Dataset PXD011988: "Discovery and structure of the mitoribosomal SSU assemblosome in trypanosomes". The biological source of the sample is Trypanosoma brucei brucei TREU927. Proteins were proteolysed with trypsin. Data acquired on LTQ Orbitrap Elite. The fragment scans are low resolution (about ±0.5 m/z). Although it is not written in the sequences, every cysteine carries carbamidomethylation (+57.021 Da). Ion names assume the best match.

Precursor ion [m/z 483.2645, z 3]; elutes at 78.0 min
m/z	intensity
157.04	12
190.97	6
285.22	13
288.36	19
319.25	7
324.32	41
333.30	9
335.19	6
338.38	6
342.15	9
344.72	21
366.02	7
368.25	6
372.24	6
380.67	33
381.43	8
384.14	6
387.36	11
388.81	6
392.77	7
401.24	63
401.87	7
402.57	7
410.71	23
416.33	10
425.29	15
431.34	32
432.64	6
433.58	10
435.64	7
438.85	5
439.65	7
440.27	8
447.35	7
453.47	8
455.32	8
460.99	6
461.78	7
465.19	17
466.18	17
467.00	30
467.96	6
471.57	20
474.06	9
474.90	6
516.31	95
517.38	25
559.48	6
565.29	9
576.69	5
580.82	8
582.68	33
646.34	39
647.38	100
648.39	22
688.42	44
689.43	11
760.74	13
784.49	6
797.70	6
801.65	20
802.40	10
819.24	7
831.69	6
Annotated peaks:
y2 288.36
y4 516.31
y5 647.38
y6²⁺ 380.67
y7 831.69
y7²⁺ 416.33
y10²⁺ 582.68
y11²⁺ 646.34
b3 285.22
b4 342.15
b7 688.42
b7²⁺ 344.72
b8 801.65
b9²⁺ 467.00
b11²⁺ 580.82
b2 or y1-H2O 157.04
y5²⁺ or b4-H2O 324.32
y3 or b8²⁺ 401.24
y4 iso1 517.38
y5 iso1 648.39
b7 iso1 689.43
What it could be:
* GVQGFQALMDLIR, very strong
Modified residues: none
Molecular formula: C64H106N18O18S
Calculated monoisotopic mass: 1446.7653 Da
Precursor mass error: +4.4 ppm
Explained intensity: 62%
Bond coverage: 8 of 12
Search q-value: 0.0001
Source protein: RNA editing associated helicase 2 (REH2, Q581T1)
Organism: Trypanosoma brucei
Precursor neutral mass: 1446.772 Da
Order not fixed by the main ion series: G1-V2, F5-Q6, D10-L11, I12-R13